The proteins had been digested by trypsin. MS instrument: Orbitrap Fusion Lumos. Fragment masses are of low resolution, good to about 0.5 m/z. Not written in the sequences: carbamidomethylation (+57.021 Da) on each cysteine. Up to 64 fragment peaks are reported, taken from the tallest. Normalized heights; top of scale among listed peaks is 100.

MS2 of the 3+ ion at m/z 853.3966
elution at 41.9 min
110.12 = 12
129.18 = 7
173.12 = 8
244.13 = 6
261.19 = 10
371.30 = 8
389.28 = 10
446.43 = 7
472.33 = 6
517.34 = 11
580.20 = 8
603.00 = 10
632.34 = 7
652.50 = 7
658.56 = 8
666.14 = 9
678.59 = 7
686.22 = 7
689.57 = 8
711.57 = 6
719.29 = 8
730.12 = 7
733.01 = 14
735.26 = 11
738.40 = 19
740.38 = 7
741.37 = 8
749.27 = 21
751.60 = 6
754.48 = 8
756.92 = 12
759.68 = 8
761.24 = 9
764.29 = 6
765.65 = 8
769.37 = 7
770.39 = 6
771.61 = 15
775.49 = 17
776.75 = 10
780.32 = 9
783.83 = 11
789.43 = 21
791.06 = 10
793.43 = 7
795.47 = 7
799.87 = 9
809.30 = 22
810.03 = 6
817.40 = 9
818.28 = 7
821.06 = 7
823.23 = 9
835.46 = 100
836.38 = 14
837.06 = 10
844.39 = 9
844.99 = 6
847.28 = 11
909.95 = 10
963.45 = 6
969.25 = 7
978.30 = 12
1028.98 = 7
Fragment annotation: y2 (261.19), y3 (389.28), y4 (446.43), y5 (517.34), y6 (632.34), y7 (769.37), y13^2 (719.29), y18^2 (978.30), b2 (173.12), b7 (740.38), y1-18 (129.18), y2-17 (244.13), b8-18 (793.43), b16-18^2 (817.40), y3-18 or b4-18 (371.30), precursor-18^3 (847.28), Imm-H (110.12)
Shortlist:
#1 ATDTLTHATAHAHEHGHHDAGQNK at M+1 [0.90]
Mods: none | Formula: C105H157N39O37 | Share of listed intensity explained: 21% | Backbone bonds with an ion: 10 of 23 | Order not fixed by the main ion series: A1-T2, D3-T6, A8-H11, A12-H17, N23-K24